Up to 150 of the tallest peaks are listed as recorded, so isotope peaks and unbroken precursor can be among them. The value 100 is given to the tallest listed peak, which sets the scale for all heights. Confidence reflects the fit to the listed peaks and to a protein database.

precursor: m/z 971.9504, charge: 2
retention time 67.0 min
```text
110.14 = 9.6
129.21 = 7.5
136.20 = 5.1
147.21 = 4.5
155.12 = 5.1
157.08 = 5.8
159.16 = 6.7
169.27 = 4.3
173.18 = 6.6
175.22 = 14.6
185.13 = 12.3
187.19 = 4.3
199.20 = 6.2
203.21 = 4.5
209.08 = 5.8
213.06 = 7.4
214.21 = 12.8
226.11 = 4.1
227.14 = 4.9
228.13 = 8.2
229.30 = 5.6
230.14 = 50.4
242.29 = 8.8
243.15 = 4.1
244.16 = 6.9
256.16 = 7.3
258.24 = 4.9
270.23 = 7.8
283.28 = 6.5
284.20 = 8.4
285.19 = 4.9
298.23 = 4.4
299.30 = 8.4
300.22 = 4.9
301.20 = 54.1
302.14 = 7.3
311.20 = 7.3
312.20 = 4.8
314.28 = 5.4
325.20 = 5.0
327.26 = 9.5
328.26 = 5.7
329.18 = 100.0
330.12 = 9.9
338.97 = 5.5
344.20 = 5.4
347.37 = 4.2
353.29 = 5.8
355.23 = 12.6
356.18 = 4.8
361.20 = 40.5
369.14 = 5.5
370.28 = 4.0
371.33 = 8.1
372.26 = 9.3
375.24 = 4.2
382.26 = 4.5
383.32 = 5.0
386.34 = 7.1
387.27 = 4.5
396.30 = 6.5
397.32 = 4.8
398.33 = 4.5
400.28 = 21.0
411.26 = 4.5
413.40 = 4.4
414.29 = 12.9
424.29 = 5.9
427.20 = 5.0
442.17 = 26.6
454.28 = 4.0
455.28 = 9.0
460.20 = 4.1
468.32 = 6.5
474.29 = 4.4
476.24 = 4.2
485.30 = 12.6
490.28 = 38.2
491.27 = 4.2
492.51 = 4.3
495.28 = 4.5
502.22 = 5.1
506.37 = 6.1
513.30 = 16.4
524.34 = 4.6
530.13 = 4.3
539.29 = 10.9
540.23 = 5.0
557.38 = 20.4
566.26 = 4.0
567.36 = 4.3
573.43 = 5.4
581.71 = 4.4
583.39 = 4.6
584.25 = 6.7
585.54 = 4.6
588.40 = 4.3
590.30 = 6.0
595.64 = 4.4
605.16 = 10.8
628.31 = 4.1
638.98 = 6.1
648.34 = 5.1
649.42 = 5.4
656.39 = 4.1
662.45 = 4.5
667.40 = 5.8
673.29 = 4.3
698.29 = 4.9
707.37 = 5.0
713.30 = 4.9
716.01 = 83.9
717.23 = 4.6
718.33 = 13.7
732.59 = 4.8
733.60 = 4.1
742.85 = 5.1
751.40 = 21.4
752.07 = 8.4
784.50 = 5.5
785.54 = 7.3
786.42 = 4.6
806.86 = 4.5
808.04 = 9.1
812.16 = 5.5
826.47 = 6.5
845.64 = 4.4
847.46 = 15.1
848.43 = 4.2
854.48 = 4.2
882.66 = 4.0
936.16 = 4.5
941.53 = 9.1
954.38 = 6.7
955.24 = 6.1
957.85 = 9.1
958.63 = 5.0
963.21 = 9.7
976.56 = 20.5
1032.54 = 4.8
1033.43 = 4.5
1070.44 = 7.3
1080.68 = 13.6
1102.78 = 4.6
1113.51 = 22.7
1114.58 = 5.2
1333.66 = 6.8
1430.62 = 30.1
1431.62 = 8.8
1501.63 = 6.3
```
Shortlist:
1. DGGVIAPGYHEELDEWR | 0.99
Mods: none
Monoisotopic mass: 1941.8857 Da
Error: +0.3 ppm
Explained intensity: 52%
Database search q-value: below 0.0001
Measured neutral mass: 1941.886 Da
Residues whose order the peaks leave open: D1-G2
Matched peaks: immonium H (110.14) | immonium Y (136.20) | b2-H2O (155.12) | immonium W (159.16) | b2 (173.18) | y1 (175.22) | b3 (230.14) | a4 (301.20) | b4-H2O (311.20) | b4 (329.18) | y2-NH3 (344.20) | y2 (361.20) | a5 (414.29) | b5-H2O (424.29) | b5 (442.17) | a6 (485.30) | y3 (490.28) | y3 isotope (491.27) | b6-H2O (495.28) | b6 (513.30) | y8²⁺ (557.38) | y4 (605.16) | b8-H2O (649.42) | b8 (667.40) | y11²⁺ (716.01) | y5 (718.33) | y12²⁺ (751.40) | y13²⁺ (808.04) | y6 (847.46) | y6 isotope (848.43) | prec-H2O²⁺ (963.21) | y7 (976.56) | y8 (1113.51) | y8 isotope (1114.58) | y10 (1333.66) | y11 (1430.62) | y11 isotope (1431.62) | y12 (1501.63)

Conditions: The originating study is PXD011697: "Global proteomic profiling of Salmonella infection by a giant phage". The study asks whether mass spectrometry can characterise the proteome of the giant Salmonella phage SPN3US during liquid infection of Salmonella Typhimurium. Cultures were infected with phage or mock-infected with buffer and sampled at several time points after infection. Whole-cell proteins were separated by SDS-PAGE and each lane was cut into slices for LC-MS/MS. Sample conditions: organism: Salmonella enterica serovar Typhimurium; material: cells; medium: M9CA medium with glucose. Peptides were generated by digestion with trypsin. The spectra were recorded on Orbitrap Fusion Lumos. Fragment masses are of low resolution, good to about 0.5 m/z.